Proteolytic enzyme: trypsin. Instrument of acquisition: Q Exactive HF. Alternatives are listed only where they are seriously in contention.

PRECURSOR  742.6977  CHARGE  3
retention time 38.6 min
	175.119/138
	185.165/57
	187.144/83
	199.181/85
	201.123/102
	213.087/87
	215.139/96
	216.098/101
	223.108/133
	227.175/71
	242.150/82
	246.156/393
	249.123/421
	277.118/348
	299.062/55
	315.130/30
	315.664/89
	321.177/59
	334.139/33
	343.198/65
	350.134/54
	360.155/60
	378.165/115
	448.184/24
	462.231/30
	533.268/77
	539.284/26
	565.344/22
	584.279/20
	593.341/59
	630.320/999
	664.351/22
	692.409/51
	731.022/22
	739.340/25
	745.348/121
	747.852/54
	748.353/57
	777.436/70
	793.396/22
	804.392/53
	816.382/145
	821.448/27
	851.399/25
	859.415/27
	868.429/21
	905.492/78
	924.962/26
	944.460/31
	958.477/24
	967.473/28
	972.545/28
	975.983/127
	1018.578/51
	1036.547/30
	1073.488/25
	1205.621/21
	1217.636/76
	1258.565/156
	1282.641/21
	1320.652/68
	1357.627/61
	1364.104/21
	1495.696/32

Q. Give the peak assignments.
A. y6 at 630.32; a2 at 249.12; y2 at 246.16; b2 at 277.12; y12 at 1258.57; y8 at 816.38; y1 at 175.12; y4-NH3²⁺ at 223.11; y7 at 745.35; b3 at 378.17; int(TL) at 215.14; y6²⁺ at 315.66; int(DP) at 213.09; int(TL-CO) at 187.14; int(LQ) at 242.15; y5 at 533.27; int(TLQ) at 343.20; y13 at 1357.63; b3-H2O at 360.16; y14²⁺ M+1 at 748.35; y14²⁺ at 747.85; y15²⁺ at 804.39; int(GQE) at 315.13; y4 at 462.23; y16-H2O²⁺ at 859.42; y17²⁺ at 924.96; y10 at 1073.49; y14-NH3²⁺ at 739.34; b11 at 1282.64; y16²⁺ at 868.43

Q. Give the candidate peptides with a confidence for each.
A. FETLQLHVGQEQADPATDAR 99%

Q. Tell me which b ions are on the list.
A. b2, b3 and b11.

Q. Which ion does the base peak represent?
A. The ion y6 accounts for m/z 630.320: the last 6 residues (PATDAR), charge 1+.

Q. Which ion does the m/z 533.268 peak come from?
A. The peak at m/z 533.268 is assigned to y5, which represents the last 5 residues (ATDAR), charge 1+.